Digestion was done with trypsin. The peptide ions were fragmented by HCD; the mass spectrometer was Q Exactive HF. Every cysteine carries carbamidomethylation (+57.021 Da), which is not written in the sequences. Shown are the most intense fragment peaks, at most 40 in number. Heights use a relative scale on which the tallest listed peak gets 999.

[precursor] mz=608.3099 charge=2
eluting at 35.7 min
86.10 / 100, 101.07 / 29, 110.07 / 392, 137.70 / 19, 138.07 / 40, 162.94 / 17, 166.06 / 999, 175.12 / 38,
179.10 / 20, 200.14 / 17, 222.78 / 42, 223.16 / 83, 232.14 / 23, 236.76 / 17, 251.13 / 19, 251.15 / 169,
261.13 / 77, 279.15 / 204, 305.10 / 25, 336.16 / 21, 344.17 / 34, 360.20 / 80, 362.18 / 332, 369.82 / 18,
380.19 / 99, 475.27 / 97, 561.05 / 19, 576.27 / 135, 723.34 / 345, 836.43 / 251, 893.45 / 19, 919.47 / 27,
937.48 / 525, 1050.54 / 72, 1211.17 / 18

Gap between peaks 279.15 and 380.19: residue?
Delta = 101.04; match: threonine (T) (residue mass 101.05).

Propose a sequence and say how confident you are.
[Formyl]-HITIFSEQGR
Assignment confidence: probable

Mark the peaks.
86.10 imm(L/I), 101.07 imm(Q), 110.07 imm(H), 138.07 a1, 166.06 b1, 175.12 y1, 232.14 y2, 251.15 a2, 261.13 b2-H2O, 279.15 b2, 360.20 y3, 362.18 b3-H2O, 380.19 b3, 475.27 b4-H2O, 576.27 y5, 723.34 y6, 836.43 y7, 919.47 y8-H2O, 937.48 y8